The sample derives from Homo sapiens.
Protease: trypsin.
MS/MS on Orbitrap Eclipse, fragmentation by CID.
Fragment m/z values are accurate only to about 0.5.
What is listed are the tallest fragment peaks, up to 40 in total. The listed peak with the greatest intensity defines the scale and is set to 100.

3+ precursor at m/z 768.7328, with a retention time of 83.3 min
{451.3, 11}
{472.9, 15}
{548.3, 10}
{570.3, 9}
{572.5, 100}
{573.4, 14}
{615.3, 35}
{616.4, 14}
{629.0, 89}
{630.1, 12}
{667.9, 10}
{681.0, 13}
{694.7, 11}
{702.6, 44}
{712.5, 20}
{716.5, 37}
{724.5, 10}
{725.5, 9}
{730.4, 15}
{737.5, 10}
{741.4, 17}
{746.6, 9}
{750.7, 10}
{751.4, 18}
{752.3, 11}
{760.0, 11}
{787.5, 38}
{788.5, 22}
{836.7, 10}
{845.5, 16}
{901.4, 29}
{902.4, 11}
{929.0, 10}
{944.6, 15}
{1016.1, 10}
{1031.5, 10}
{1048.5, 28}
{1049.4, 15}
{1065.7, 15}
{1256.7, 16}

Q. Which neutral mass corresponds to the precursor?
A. Using (m/z − 1.00728) × 3, the mass is 2303.177 Da.

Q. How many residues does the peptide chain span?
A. It contains 18 residues.

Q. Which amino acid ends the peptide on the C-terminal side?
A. Arginine, symbol R.

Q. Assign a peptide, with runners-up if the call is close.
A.
1. [+304.2071]-DQPSLVQAIFNGDPDEVR | almost certain

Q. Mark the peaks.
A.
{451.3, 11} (y8^2)
{472.9, 15} (?)
{548.3, 10} (b2)
{570.3, 9} (?)
{572.5, 100} (b8^2 or y10-H2O^2)
{573.4, 14} (?)
{615.3, 35} (y5)
{616.4, 14} (y5 iso1)
{629.0, 89} (b9^2)
{630.1, 12} (?)
{667.9, 10} (?)
{681.0, 13} (y12^2)
{694.7, 11} (?)
{702.6, 44} (b10^2)
{712.5, 20} (?)
{716.5, 37} (?)
{724.5, 10} (?)
{725.5, 9} (?)
{730.4, 15} (y6)
{737.5, 10} (?)
{741.4, 17} (?)
{746.6, 9} (?)
{750.7, 10} (b11-H2O^2)
{751.4, 18} (?)
{752.3, 11} (?)
{760.0, 11} (?)
{787.5, 38} (?)
{788.5, 22} (?)
{836.7, 10} (b13-H2O^2)
{845.5, 16} (b5)
{901.4, 29} (y8)
{902.4, 11} (y8 iso1)
{929.0, 10} (?)
{944.6, 15} (b6)
{1016.1, 10} (b16^2)
{1031.5, 10} (y9-NH3)
{1048.5, 28} (y9)
{1049.4, 15} (y9 iso1)
{1065.7, 15} (b17^2)
{1256.7, 16} (b9)

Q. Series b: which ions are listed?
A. b2, b5, b6, b9, b10, b16 and b17.

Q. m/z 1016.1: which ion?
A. The ion b16^2 gives the peak at m/z 1016.1; it corresponds to the first 16 residues (DQPSLVQAIFNGDPDE), charge 2+.

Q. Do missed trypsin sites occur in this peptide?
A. No missed cleavages.

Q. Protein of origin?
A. Serine/threonine-protein phosphatase 6 regulatory ankyrin repeat subunit A (ANKRD28, O15084), residues 8 to 25.